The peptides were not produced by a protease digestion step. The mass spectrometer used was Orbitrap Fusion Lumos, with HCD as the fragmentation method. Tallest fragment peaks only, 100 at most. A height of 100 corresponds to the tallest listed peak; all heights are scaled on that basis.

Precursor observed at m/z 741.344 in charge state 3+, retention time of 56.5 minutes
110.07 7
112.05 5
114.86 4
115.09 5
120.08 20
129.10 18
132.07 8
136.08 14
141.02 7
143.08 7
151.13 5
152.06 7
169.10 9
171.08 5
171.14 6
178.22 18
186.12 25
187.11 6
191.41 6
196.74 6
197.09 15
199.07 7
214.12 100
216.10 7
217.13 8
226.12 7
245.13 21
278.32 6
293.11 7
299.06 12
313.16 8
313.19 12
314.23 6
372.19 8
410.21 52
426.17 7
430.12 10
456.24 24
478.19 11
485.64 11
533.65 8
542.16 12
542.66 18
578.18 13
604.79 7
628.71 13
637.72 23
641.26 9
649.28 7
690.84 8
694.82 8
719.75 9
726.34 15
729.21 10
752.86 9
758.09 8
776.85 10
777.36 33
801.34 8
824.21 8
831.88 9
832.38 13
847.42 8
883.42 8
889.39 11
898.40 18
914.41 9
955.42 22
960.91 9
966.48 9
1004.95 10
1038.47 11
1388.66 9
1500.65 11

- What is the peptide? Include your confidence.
  VNVNDQTNEGIM(ox)HESKPFF [99%]

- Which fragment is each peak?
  {"b2": 214.12, "y3": 410.21, "a2": 186.12, "b17++": 955.42, "imm. F": 120.08, "y15++": 898.40, "y12++": 726.34, "b2-NH3": 197.09, "y14-NH3++": 832.38, "b3": 313.19, "y8": 1038.47, "y15-H2O++": 889.39, "y13++": 776.85, "y17++": 1004.95, "y14-H2O++": 831.88, "y2": 313.16, "imm. H": 110.07, "y10++": 604.79}

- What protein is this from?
  Carbamoyl-phosphate synthase [ammonia], mitochondrial (CPS1, P31327), residues 354 to 372.

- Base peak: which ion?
  m/z 214.12 represents b2, namely the first 2 residues (VN), charge 1+.

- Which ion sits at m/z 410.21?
  The ion y3 accounts for m/z 410.21: the last 3 residues (PFF), charge 1+.

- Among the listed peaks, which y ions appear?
  y2, y3, y8, y10, y12, y13, y15 and y17.